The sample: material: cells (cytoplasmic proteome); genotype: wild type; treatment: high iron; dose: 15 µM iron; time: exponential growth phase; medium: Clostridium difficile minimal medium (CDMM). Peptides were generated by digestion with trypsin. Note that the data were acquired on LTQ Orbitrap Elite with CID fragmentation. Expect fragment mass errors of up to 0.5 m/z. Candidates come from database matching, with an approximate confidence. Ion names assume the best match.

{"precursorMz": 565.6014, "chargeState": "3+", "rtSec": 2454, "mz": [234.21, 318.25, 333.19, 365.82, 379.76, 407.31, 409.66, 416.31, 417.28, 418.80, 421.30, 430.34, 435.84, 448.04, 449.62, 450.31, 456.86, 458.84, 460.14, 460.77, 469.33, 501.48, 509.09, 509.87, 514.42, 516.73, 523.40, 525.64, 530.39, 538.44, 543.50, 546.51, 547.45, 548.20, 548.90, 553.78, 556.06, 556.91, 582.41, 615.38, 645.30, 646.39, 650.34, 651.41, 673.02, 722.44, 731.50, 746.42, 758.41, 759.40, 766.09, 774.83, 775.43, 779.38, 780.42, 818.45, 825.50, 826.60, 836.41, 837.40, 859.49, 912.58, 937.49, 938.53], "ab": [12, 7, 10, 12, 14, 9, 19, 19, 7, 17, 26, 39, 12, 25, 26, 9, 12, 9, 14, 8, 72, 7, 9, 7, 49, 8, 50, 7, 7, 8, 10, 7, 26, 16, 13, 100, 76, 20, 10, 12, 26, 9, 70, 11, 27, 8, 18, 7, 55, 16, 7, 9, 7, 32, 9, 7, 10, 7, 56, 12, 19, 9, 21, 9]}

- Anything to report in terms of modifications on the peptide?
  No modifications to list.

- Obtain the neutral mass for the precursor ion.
  1693.782 Da; that is (m/z − 1.00728) times 3.

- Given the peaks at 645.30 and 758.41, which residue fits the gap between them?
  The gap equals 113.11 and corresponds to leucine or isoleucine (L/I), which has a residue mass of 113.08.

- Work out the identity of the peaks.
  m/z 234.21: y2 +SK
m/z 333.19: y3 +V
m/z 650.34: y6 +SDD
m/z 779.38: y7 +E
m/z 836.41: y8 +G
m/z 418.80: y8^2
m/z 937.49: y9 +T
m/z 469.33: y9^2
m/z 645.30: b5
m/z 758.41: b6 +L
m/z 379.76: b6^2
m/z 859.49: b7 +T
m/z 430.34: b7^2
m/z 458.84: b8^2 +G
m/z 523.40: b9^2 +E
m/z 731.50: b13^2
m/z 774.83: b14^2 +S
m/z 818.45: y8-18
m/z 421.30: b7-18^2
m/z 615.38: b11-18^2
m/z 673.02: b12-18^2
m/z 722.44: b13-18^2
m/z 514.42: b4 or b9-18^2
m/z 646.39: b5 iso1
m/z 651.41: y6 iso1
m/z 759.40: b6 iso1
m/z 780.42: y7 iso1
m/z 837.40: y8 iso1
m/z 938.53: y9 iso1

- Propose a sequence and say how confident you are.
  {"IREDMLTGESDDVSK": 0.99}

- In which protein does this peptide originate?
  P-type Ca(2+) transporter (BN1095_260025, A0A069A961), residues 171 to 185 (not unique: other genes encoding it, 3).

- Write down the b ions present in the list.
  b5, b6, b7, b8, b9, b13 and b14.

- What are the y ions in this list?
  y2, y3, y6, y7, y8 and y9.